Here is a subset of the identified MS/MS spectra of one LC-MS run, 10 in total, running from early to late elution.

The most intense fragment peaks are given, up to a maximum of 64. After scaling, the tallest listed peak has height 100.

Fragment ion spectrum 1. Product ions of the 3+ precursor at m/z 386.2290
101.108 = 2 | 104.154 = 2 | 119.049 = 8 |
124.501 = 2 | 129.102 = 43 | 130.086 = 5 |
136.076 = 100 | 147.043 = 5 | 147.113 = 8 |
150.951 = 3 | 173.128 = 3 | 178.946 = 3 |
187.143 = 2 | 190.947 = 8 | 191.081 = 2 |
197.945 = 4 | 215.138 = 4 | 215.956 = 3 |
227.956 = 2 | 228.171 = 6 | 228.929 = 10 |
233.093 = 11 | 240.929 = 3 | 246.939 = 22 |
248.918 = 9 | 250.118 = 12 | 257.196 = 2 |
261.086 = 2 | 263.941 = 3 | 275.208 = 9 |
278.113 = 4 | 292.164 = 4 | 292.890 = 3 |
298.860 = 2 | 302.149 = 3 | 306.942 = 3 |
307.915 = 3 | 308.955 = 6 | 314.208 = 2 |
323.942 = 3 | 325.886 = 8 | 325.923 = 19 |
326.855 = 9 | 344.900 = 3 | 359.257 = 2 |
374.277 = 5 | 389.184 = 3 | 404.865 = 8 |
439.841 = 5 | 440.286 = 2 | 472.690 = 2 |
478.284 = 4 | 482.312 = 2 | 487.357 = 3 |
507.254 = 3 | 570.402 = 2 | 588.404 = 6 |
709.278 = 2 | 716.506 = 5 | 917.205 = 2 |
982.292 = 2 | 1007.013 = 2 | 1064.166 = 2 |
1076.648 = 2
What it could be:
1. YNYKTIVKK | 99%
Peak assignments:
101.11	Imm-K
129.10	y1-H2O
130.09	y1-NH3
136.08	Imm-Y
147.11	y1
250.12	a2
257.20	y2-H2O
261.09	b2-NH3
275.21	y2
278.11	b2
314.21	int TIV
374.28	y3
440.29	y7^2
487.36	y4
507.25	int NYKT
570.40	y5-H2O
588.40	y5
716.51	y6

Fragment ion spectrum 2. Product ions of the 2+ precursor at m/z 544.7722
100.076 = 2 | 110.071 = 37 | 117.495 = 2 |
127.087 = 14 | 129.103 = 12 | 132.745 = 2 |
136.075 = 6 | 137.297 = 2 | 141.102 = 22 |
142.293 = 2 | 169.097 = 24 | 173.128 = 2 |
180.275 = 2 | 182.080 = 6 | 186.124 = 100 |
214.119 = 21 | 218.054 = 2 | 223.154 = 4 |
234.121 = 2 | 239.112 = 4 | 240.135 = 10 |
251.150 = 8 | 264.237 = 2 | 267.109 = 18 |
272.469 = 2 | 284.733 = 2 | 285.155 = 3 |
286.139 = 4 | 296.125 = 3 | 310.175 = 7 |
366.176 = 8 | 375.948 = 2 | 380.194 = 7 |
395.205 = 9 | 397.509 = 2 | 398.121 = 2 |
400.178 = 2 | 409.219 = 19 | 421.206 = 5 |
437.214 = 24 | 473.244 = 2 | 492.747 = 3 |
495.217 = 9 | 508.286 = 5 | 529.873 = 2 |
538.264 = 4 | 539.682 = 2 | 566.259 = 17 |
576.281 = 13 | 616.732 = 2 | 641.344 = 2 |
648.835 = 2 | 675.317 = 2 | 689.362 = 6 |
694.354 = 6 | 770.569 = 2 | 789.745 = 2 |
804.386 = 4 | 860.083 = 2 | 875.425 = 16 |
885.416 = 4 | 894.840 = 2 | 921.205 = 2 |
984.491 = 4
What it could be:
1. NVADLHEKY | 99%
Peak assignments:
110.07	Imm-H
136.08	Imm-Y
182.08	y1
186.12	a2
214.12	b2
223.15	int LH-CO
239.11	int HE-CO
251.15	int LH
267.11	int HE
285.16	b3
286.14	int VAD
310.18	y2
366.18	int DLH
380.19	int LHE
395.21	int HEK
400.18	b4
421.21	y3-H2O
437.21	int ADLH
495.22	int DLHE
508.29	int LHEK
576.28	y4
689.36	y5
804.39	y6
875.43	y7

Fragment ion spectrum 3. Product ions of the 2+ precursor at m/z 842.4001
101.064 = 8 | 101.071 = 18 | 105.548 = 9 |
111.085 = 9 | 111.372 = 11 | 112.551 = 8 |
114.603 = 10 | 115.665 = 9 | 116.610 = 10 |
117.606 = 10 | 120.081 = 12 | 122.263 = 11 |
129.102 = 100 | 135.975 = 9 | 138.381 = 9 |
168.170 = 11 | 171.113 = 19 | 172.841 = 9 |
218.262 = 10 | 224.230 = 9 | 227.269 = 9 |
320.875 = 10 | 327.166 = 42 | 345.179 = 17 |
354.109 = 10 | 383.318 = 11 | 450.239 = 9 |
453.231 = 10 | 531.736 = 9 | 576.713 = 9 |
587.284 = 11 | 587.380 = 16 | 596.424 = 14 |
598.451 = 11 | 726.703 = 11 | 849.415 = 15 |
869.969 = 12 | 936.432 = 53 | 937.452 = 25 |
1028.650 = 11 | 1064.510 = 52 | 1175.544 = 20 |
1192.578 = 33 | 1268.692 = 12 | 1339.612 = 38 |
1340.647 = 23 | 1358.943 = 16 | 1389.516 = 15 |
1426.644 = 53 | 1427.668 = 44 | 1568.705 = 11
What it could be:
1. [+42.0106]-SKSFQQSSLSRDSQG | 90%
Peak assignments:
101.07	Imm-Q
120.08	Imm-F
327.17	b3-H2O
345.18	b3
849.42	y8
936.43	y9
1064.51	y10
1175.54	y11-NH3
1192.58	y11
1339.61	y12
1426.64	y13

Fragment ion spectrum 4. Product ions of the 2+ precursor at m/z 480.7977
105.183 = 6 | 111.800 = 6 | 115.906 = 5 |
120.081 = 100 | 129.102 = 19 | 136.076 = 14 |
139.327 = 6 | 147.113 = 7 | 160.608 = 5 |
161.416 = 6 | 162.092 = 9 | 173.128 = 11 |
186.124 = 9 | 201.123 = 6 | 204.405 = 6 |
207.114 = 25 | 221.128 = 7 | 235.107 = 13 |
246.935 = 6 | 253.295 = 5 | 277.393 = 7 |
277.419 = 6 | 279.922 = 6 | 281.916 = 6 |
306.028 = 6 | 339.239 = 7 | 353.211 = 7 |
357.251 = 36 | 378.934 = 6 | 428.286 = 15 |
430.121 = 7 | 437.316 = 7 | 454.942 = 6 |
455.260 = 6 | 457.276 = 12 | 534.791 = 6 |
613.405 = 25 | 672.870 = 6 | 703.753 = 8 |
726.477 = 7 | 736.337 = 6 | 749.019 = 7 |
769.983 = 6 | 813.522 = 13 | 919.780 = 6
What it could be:
1. FSIGKAPLK | 99%
Peak assignments:
120.08	Imm-F
129.10	y1-H2O
147.11	y1
173.13	int SI-CO
186.12	int GK
201.12	int SI
207.11	a2
235.11	b2
339.24	y3-H2O
357.25	y3
428.29	y4
613.41	y6
726.48	y7
813.52	y8

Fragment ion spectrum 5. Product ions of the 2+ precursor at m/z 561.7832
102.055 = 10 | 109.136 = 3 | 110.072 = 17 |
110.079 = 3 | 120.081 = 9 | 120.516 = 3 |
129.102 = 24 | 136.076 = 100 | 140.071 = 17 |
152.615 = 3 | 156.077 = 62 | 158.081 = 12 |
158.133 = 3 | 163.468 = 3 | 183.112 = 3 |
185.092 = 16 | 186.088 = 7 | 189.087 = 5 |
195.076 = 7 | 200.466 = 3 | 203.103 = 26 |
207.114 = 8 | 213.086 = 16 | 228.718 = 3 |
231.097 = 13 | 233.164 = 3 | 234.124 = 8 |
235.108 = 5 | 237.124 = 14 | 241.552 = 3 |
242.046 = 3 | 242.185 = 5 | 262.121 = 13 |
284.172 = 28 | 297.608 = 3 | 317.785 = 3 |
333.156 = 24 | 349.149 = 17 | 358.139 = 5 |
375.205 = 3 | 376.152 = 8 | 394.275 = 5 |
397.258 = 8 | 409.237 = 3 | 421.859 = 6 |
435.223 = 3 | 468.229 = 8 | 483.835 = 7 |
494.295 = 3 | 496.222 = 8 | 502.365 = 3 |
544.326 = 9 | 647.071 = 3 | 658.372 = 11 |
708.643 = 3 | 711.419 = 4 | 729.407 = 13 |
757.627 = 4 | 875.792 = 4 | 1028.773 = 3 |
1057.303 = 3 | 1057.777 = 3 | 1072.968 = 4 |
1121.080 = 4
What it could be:
1. ETYANFIKH | 99%
Peak assignments:
102.06	a1
110.07	Imm-H
120.08	Imm-F
136.08	Imm-Y
156.08	y1
186.09	int AN
203.10	a2
207.11	int YA-CO
213.09	b2-H2O
231.10	b2
234.12	int NF-CO
235.11	int YA
242.19	int IK
262.12	int NF
284.17	y2
333.16	int ANF
349.15	int YAN
375.21	int NFI
376.15	b3-H2O
397.26	y3
496.22	int YANF
544.33	y4
658.37	y5
729.41	y6

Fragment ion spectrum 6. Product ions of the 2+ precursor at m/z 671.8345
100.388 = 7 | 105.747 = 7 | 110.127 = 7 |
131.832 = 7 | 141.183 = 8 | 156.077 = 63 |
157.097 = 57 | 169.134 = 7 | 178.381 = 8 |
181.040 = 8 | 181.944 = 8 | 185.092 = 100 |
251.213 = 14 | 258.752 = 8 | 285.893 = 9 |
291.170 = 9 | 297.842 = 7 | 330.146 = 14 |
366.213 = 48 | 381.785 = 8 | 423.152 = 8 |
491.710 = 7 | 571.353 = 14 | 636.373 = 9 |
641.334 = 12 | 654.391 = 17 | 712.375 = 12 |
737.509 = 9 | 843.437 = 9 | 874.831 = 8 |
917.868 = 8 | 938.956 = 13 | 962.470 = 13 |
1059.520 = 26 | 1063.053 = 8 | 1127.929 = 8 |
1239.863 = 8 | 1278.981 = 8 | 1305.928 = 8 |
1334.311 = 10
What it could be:
1. SPVPSYASSTPLH | 99%
Peak assignments:
156.08	y1
157.10	a2
185.09	b2
366.21	y3
641.33	y6
712.38	y7
962.47	y9
1059.52	y10

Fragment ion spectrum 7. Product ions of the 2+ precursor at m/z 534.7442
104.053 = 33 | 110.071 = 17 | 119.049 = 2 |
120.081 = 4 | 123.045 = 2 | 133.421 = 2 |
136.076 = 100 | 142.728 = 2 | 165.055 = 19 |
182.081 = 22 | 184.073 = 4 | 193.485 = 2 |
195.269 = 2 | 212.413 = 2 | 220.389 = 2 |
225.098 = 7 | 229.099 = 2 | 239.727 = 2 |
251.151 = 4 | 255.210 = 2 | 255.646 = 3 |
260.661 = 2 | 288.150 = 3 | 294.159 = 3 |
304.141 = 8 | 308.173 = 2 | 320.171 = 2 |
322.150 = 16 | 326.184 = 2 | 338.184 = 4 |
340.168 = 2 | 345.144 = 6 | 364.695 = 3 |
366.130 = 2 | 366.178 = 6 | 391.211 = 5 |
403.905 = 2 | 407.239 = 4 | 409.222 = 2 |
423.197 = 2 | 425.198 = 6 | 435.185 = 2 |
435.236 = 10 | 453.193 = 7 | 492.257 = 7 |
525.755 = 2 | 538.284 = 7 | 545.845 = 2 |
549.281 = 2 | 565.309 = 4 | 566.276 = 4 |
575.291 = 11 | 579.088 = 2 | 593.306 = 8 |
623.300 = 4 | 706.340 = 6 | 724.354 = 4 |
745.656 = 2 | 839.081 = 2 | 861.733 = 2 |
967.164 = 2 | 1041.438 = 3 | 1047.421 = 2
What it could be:
1. MPSHLGTYY | 99%
Peak assignments:
104.05	Imm-M
110.07	Imm-H
136.08	Imm-Y
182.08	y1
225.10	int SH
229.10	b2
251.15	int HL
304.14	int PSH-H2O
308.17	int HLG
320.17	int SHL-H2O
322.15	int PSH
338.18	int SHL
345.14	y2
409.22	int HLGT
425.20	a4
435.19	b4-H2O
435.24	int PSHL
453.19	b4
492.26	int PSHLG
538.28	a5
566.28	b5
593.31	int PSHLGT
623.30	b6
706.34	b7-H2O
724.35	b7

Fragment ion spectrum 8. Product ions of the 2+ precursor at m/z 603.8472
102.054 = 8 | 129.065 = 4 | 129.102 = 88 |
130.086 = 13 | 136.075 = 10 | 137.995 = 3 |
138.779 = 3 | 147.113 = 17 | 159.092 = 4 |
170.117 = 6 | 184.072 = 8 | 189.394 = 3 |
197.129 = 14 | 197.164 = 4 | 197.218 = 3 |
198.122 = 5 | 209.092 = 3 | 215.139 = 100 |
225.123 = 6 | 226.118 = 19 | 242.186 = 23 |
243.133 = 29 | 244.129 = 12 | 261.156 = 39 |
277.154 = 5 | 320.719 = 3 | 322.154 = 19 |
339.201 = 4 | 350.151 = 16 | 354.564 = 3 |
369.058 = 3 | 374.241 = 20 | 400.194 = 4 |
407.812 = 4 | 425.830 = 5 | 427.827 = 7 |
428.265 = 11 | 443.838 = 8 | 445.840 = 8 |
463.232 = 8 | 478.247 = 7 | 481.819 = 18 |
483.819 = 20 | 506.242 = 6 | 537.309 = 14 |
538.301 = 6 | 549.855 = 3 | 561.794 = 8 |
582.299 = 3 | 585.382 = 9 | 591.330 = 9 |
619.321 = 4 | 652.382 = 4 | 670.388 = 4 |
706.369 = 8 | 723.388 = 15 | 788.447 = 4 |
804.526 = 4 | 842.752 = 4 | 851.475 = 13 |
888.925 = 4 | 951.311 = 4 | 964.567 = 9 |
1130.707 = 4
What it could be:
1. EILKWYLNK | 99%
Peak assignments:
102.05	a1
129.10	y1-H2O
130.09	y1-NH3
136.08	Imm-Y
147.11	y1
159.09	Imm-W
215.14	a2
225.12	b2-H2O
242.19	int LK
243.13	b2
244.13	y2-NH3
261.16	y2
277.15	int YL
322.15	int WY-CO
350.15	int WY
374.24	y3
428.27	int LKW
463.23	int WYL
478.25	int KWY
537.31	y4
591.33	int LKWY
652.38	b5-H2O
670.39	b5
706.37	y5-NH3
723.39	y5
851.48	y6
964.57	y7

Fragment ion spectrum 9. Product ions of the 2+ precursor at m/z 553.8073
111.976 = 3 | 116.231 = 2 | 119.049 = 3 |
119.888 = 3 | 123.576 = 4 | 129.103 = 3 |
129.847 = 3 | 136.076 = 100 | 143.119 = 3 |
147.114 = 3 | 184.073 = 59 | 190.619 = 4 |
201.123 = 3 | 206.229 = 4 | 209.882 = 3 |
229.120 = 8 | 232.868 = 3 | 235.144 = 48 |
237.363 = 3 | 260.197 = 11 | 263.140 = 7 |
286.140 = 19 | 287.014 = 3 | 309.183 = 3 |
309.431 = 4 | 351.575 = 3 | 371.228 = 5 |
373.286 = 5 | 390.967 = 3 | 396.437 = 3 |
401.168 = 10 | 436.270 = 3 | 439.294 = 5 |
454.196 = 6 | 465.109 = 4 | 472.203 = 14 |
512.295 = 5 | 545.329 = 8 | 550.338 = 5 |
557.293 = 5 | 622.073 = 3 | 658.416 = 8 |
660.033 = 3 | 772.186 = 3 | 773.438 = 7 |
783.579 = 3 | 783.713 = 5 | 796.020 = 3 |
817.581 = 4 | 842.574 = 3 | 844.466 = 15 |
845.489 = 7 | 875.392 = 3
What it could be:
1. YVADLGDILK | 99%
Peak assignments:
129.10	y1-H2O
136.08	Imm-Y
147.11	y1
201.12	int DL-CO
229.12	int DL
235.14	a2
260.20	y2
263.14	b2
286.14	int VAD
373.29	y3
401.17	int DLGD
545.33	y5
658.42	y6
773.44	y7
844.47	y8

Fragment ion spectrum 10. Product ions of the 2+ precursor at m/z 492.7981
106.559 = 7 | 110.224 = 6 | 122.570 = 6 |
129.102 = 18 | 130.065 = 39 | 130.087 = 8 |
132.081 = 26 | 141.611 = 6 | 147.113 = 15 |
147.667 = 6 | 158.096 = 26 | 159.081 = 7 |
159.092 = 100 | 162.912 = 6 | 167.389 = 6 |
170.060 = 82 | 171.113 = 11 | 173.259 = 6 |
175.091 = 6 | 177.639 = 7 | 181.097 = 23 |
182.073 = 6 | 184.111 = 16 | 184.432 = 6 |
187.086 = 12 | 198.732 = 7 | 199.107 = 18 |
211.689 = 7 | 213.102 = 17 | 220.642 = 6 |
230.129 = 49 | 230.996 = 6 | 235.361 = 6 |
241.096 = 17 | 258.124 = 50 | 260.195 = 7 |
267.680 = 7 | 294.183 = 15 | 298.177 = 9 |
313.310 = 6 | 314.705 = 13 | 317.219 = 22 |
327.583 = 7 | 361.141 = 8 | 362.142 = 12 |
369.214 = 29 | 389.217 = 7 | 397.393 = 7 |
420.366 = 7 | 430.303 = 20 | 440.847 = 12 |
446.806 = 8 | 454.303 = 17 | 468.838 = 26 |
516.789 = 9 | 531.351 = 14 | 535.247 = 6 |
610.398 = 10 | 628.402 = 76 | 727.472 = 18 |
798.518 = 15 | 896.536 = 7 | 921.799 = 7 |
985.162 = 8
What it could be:
1. WAVPTLGLK | 99%
Peak assignments:
129.10	y1-H2O
130.09	y1-NH3
147.11	y1
159.09	Imm-W
230.13	a2
258.12	b2
260.20	y2
298.18	int VPT
314.71	y6^2
317.22	y3
369.21	int AVPT
430.30	y4
531.35	y5
610.40	y6-H2O
628.40	y6
727.47	y7

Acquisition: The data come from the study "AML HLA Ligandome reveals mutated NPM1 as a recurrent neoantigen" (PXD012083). The sample was sourced from Homo sapiens. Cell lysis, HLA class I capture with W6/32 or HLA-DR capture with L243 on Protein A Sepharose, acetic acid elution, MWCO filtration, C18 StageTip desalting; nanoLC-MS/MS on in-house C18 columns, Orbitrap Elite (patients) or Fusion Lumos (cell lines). Conditions of this sample: material: peripheral blood mononuclear cells; clinical group: acute myeloid leukemia; extract: HLA-bound peptides (immunoprecipitation). The experiment did not involve protease digestion of the sample. Dissociation method: HCD.